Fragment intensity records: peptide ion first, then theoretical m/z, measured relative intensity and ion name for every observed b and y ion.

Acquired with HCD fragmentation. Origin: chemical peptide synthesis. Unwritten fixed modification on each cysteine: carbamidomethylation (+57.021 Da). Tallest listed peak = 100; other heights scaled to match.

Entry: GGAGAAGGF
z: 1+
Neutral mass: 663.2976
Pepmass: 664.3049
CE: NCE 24
mz  Intensity  annotation
223.108  8  y2+
243.109  2  b4+
280.129  2  y3+
314.146  39  b5+
351.166  31  y4+
385.183  100  b6+
422.203  9  y5+
442.204  42  b7+
479.225  18  y6+
499.226  40  b8+
550.262  12  y7+

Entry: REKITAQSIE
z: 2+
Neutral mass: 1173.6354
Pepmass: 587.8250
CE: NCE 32
mz  Intensity  annotation
148.060  47  y1+
261.145  54  y2+
286.151  11  b2+
348.177  8  y3+
414.246  34  b3+
457.756  69  b8++
514.298  37  b9++
527.330  30  b4+
628.378  19  b5+
699.415  38  b6+
827.473  100  b7+
914.505  85  b8+
1027.589  12  b9+

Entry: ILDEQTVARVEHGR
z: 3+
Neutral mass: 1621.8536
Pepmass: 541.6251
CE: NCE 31
mz  Intensity  annotation
175.119  1  y1+
227.175  7  b2+
342.202  2  b3+
369.199  3  y3+
462.262  2  y8++
512.786  5  y9++
576.815  8  y10++
641.337  17  y11++
698.850  100  y12++
755.392  42  y13++

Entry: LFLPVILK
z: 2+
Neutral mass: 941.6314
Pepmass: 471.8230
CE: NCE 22
mz  Intensity  annotation
147.113  2  y1+
260.197  2  y2+
261.160  100  b2+
285.205  2  y5++
341.747  10  y6++
373.281  2  y3+
374.244  15  b3+
415.281  2  y7++
569.402  75  y5+
682.486  98  y6+
829.555  21  y7+

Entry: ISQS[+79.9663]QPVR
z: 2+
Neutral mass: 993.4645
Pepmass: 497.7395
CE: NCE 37
mz  Intensity  annotation
175.119  93  y1+
201.123  20  b2+
274.187  5  y2+
371.240  100  y3+
499.299  37  y4+
666.297  14  y5+
881.388  15  y7+

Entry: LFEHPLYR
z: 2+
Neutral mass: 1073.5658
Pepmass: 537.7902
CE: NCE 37
mz  Intensity  annotation
175.119  13  y1+
261.160  10  b2+
274.663  4  y4++
338.182  5  y2+
343.193  16  y5++
407.714  2  y6++
451.266  5  y3+
481.248  5  y7++
527.261  2  b4+
548.319  100  y4+
685.378  27  y5+
814.421  23  y6+
961.489  9  y7+

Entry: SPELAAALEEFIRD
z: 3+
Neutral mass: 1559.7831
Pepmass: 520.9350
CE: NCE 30
mz  Intensity  annotation
134.045  7  y1+
275.653  11  y4++
290.146  37  y2+
314.135  9  b3+
403.230  41  y3+
427.219  8  b4+
498.256  20  b5+
550.298  73  y4+
569.293  41  b6+
640.330  82  b7+
679.341  100  y5+
753.414  16  b8+
808.384  71  y6+
882.457  9  b9+
921.468  6  y7+